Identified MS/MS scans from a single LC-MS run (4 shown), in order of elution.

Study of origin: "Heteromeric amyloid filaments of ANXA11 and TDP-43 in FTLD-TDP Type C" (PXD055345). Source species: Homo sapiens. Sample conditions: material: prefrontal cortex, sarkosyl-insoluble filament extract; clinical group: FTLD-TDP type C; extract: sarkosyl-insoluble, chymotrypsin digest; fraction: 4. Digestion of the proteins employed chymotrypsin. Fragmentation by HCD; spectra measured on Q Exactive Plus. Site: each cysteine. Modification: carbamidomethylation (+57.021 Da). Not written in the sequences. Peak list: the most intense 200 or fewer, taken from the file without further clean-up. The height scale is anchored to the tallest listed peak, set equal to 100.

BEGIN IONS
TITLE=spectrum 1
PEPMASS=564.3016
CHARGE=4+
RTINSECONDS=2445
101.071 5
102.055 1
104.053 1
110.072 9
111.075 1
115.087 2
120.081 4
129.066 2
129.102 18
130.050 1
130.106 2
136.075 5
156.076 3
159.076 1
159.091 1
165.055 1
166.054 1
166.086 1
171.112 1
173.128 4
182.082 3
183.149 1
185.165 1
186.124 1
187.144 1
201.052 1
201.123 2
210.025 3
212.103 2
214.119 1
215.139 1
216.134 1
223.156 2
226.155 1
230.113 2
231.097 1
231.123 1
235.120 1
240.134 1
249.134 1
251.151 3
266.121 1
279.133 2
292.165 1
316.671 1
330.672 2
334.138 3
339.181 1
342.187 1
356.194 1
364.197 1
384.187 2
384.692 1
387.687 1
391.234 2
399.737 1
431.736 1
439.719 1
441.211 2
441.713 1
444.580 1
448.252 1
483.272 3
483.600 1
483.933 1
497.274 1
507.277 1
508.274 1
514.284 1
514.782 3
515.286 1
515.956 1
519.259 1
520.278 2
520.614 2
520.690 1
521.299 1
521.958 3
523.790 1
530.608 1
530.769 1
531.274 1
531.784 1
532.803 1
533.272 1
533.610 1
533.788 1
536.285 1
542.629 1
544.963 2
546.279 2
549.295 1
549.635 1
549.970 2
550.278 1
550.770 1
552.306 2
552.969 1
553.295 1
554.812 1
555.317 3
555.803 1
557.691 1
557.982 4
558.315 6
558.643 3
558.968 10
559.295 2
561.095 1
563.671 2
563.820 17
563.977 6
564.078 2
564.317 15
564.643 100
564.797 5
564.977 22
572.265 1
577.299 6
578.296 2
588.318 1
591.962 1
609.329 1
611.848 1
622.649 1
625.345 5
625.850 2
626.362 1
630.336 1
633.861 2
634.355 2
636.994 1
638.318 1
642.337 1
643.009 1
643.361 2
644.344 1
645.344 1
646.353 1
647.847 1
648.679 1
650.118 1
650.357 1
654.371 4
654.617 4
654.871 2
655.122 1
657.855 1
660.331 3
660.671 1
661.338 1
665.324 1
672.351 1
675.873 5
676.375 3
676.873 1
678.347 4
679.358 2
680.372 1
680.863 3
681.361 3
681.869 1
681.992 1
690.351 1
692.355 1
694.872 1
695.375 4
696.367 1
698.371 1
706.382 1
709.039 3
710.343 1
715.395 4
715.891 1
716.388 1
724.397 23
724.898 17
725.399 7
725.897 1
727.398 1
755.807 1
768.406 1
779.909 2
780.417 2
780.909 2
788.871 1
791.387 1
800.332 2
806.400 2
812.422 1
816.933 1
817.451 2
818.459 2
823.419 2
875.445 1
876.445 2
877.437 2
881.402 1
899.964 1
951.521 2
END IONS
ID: KYVGETQPTGQIKIKREDY as its M+1 isotope 0.99
Identified fragments: 101.071 Imm-Q; 102.055 Imm-E; 136.075 Imm-Y; 182.082 y1; 292.165 b2; 330.672 b6-H2O^2+; 384.187 int. QPTG; 391.234 b3; 448.252 b4; 483.272 y12^3+; 497.274 int. PTGQI; 532.803 y8^2+; 557.982 b15^3+; 558.315 b15^3+ M+1; 559.295 b5-H2O; 577.299 b5; 588.318 y9-NH3^2+; 625.345 y10^2+; 625.850 y10^2+ M+1; 660.331 b6-H2O; 661.338 b6-H2O M+1; 675.873 y11^2+; 676.375 y11^2+ M+1; 676.873 y11^2+ M+2; 678.347 b6; 709.039 y18^3+; 710.343 y5; 715.395 y12-H2O^2+; 715.891 y12-H2O^2+ M+1; 716.388 y12-H2O^2+ M+2; 724.397 y12^2+; 724.898 y12^2+ M+1; 725.399 y12^2+ M+2; 725.897 y12^2+ M+3; 779.909 y13-NH3^2+; 806.400 b7; 823.419 y6; 951.521 y7

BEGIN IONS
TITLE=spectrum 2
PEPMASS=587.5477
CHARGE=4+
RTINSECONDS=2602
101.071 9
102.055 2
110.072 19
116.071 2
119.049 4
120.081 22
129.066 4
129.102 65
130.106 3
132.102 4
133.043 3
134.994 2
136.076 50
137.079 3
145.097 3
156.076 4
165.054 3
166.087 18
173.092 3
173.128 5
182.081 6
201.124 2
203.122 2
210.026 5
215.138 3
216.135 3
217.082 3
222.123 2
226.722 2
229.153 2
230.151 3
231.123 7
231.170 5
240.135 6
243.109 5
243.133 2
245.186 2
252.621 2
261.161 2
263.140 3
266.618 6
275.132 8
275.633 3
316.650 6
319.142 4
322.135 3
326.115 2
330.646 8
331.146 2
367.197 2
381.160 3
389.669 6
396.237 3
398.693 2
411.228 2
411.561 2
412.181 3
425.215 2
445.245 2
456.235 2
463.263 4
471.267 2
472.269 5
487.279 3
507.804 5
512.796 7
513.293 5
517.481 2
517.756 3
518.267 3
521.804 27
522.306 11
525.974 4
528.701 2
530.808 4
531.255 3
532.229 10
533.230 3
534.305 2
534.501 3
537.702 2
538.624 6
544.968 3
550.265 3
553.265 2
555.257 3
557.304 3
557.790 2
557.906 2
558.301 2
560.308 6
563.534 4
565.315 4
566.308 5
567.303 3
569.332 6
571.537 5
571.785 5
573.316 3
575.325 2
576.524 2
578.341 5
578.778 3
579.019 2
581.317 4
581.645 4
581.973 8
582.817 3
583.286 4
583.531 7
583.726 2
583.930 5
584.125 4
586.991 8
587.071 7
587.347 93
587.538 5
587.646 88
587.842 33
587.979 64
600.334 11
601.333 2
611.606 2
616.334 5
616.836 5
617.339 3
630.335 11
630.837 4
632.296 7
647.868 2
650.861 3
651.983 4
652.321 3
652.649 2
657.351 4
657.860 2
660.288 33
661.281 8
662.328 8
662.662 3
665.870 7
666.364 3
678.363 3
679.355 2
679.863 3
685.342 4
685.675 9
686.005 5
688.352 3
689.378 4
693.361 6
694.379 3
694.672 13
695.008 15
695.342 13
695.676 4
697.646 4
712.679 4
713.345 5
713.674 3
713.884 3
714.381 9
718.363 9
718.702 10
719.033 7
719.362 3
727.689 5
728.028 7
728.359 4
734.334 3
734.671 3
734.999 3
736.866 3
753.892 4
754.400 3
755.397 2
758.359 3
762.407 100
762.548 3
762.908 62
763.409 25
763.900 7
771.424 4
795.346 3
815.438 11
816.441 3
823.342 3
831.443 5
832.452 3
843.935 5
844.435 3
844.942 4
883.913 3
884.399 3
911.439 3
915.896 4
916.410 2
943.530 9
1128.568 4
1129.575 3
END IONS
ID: CRSQQYPAARPAEPRGQQVF as its M+1 isotope 0.90
Identified fragments: 101.071 Imm-Q; 102.055 Imm-E; 120.081 Imm-F; 133.043 a1; 136.076 Imm-Y; 137.079 Imm-Y M+1; 166.087 y1; 240.135 int. PAA; 266.618 b4^2+; 322.135 b5-NH3^2+; 330.646 b5^2+; 331.146 b5^2+ M+1; 396.237 int. PAAR; 412.181 b6^2+; 532.229 b4; 533.230 b4 M+1; 632.296 a5; 651.983 b17^3+; 652.321 b17^3+ M+1; 660.288 b5; 666.364 int. PRGQQV; 678.363 y12^2+; 694.672 b18^3+; 695.008 b18^3+ M+1; 695.342 b18^3+ M+2; 695.676 b18^3+ M+3; 713.884 y13^2+; 714.381 y13^2+ M+1; 727.689 b19^3+; 728.028 b19^3+ M+1; 728.359 b19^3+ M+2; 753.892 y14-NH3^2+; 754.400 y14-NH3^2+ M+1; 758.359 b13^2+; 762.407 y14^2+; 762.908 y14^2+ M+1; 763.409 y14^2+ M+2; 823.342 b6; 831.443 y7; 832.452 y7 M+1; 843.935 y15^2+; 844.435 y15^2+ M+1; 844.942 y15^2+ M+2; 1128.568 y10; 1129.575 y10 M+1

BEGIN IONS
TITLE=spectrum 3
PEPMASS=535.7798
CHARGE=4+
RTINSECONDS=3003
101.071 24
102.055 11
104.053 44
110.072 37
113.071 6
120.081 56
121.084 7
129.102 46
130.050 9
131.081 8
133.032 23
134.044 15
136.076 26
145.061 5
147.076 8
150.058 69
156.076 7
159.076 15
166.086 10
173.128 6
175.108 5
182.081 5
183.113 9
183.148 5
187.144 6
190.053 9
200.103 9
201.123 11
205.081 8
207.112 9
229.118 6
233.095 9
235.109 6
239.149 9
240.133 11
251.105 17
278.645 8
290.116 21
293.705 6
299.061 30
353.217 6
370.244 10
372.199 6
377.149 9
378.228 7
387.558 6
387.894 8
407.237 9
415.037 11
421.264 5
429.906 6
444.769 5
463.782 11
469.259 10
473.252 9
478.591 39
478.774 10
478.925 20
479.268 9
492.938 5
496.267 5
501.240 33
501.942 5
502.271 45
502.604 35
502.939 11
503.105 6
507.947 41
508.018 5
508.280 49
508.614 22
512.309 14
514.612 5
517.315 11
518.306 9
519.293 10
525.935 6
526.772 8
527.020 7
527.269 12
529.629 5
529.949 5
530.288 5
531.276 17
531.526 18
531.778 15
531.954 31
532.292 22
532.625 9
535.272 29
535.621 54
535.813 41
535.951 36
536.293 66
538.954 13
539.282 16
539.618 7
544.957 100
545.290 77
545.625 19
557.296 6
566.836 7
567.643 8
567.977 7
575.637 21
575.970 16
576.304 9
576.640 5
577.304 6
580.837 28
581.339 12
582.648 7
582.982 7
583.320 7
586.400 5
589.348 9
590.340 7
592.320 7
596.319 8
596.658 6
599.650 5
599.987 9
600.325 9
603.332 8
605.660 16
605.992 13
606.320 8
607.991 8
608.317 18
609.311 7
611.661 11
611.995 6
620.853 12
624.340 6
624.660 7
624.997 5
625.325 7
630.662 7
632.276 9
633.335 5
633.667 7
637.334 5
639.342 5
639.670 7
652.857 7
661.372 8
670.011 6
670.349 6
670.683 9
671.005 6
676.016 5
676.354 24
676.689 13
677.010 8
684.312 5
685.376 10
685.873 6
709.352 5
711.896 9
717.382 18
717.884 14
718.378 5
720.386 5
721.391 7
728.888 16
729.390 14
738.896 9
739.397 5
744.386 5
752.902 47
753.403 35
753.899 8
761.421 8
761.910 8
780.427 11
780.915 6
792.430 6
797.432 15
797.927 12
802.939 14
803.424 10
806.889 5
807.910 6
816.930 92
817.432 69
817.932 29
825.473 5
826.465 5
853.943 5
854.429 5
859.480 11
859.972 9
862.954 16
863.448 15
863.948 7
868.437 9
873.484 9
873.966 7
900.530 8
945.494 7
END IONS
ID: RSVQVSRLPHSGEAQLSGTM 0.99
Identified fragments: 101.071 Imm-Q; 102.055 Imm-E; 104.053 Imm-M; 110.072 Imm-H; 150.058 y1; 233.095 y2-H2O; 251.105 y2; 290.116 y3-H2O; 377.149 y4-H2O; 387.558 b10^3+; 387.894 b10^3+ M+1; 407.237 b7^2+; 463.782 b8^2+; 478.591 b13^3+; 478.925 b13^3+ M+1; 502.271 b14^3+; 502.604 b14^3+ M+1; 502.939 b14^3+ M+2; 512.309 b9^2+; 531.276 prec-H2O^4+; 531.526 prec-NH3^4+; 531.778 prec-NH3^4+ M+1; 544.957 b15^3+; 545.290 b15^3+ M+1; 545.625 b15^3+ M+2; 580.837 b10^2+; 581.339 b10^2+ M+1; 582.648 b16^3+; 582.982 b16^3+ M+1; 583.320 b16^3+ M+2; 611.661 b17^3+; 611.995 b17^3+ M+1; 630.662 b18^3+; 652.857 b12^2+; 717.382 b13^2+; 717.884 b13^2+ M+1; 744.386 b14-NH3^2+; 752.902 b14^2+; 753.403 b14^2+ M+1; 753.899 b14^2+ M+2; 816.930 b15^2+; 817.432 b15^2+ M+1; 817.932 b15^2+ M+2; 945.494 b18^2+

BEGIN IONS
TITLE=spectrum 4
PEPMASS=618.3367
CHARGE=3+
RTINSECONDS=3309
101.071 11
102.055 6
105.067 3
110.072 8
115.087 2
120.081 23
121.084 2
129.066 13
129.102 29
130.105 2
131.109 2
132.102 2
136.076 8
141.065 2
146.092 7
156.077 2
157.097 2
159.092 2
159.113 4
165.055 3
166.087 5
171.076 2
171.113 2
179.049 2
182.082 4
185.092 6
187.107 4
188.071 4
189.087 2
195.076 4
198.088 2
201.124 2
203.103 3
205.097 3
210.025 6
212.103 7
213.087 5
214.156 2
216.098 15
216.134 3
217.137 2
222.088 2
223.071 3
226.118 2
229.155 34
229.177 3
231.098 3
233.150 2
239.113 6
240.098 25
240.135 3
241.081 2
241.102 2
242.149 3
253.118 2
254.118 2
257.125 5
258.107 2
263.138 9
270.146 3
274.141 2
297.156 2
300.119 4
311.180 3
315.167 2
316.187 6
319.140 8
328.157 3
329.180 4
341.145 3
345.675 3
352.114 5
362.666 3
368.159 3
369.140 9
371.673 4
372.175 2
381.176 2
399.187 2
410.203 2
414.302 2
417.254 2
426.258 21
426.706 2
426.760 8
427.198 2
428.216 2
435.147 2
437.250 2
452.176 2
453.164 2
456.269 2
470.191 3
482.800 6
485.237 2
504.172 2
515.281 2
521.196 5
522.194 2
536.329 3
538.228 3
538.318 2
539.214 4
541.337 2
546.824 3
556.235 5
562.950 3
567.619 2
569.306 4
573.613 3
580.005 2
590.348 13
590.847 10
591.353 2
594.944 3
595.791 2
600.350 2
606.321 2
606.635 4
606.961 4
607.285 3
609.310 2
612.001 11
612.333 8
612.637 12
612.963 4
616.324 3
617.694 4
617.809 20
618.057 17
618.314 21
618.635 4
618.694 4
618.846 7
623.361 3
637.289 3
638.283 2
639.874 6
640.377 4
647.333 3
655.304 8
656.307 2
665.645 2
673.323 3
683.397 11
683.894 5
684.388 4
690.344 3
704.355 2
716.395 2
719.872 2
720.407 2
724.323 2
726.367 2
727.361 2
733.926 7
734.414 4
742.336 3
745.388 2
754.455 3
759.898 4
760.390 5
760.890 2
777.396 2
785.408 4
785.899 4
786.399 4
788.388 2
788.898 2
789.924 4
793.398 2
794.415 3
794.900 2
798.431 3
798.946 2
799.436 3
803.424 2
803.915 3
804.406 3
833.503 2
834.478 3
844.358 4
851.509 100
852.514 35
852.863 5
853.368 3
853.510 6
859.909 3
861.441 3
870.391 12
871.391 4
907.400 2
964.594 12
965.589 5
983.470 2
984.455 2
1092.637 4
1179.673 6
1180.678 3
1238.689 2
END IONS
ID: QQETSVSQLPGRPKSPL as its M+1 isotope 0.99
Identified fragments: 101.071 a1; 102.055 Imm-E; 132.102 y1; 157.097 int. SP-CO; 159.113 int. SV-CO; 171.076 int. TS-H2O; 185.092 int. SP; 187.107 int. SV; 189.087 int. TS; 198.088 int. SQ-H2O; 203.103 int. ET-CO; 213.087 int. ET-H2O; 214.156 int. QL-CO; 216.098 int. SQ; 216.134 int. KS; 229.155 y2; 231.098 int. ET; 239.113 b2-H2O; 240.098 b2-NH3; 241.102 b2-NH3 M+1; 242.149 int. QL; 257.125 b2; 258.107 int. QE; 274.141 int. SVS; 297.156 int. VSQ-H2O; 311.180 int. PGR; 315.167 int. VSQ; 316.187 y3; 329.180 int. SQL; 368.159 b3-H2O; 369.140 b3-NH3; 417.254 y8-H2O^2+; 426.258 y8^2+; 426.760 y8^2+ M+1; 470.191 b4-NH3; 482.800 y9^2+; 536.329 int. PGRPK; 538.318 y10-NH3^2+; 541.337 y5; 546.824 y10^2+; 556.235 b5-H2O; 590.348 y11^2+; 590.847 y11^2+ M+1; 591.353 y11^2+ M+2; 612.001 prec-H2O^3+; 612.333 prec-H2O^3+ M+1; 623.361 int. PGRPKS; 639.874 y12^2+; 640.377 y12^2+ M+1; 647.333 b12-H2O^2+; 655.304 b6-H2O; 656.307 b6-H2O M+1; 673.323 b6; 683.397 y13^2+; 683.894 y13^2+ M+1; 733.926 y14^2+; 742.336 b7-H2O; 754.455 y7; 759.898 b14-H2O^2+; 760.390 b14-NH3^2+; 760.890 b14-NH3^2+ M+1; 789.924 y15-NH3^2+; 798.431 y15^2+; 803.424 b15-H2O^2+; 803.915 b15-NH3^2+; 833.503 y8-H2O; 834.478 y8-NH3; 851.509 y8; 852.514 y8 M+1; 853.510 y8 M+2; 870.391 b8-H2O; 871.391 b8-H2O M+1; 964.594 y9; 965.589 y9 M+1; 983.470 b9-H2O; 984.455 b9-NH3; 1092.637 y10; 1179.673 y11; 1180.678 y11 M+1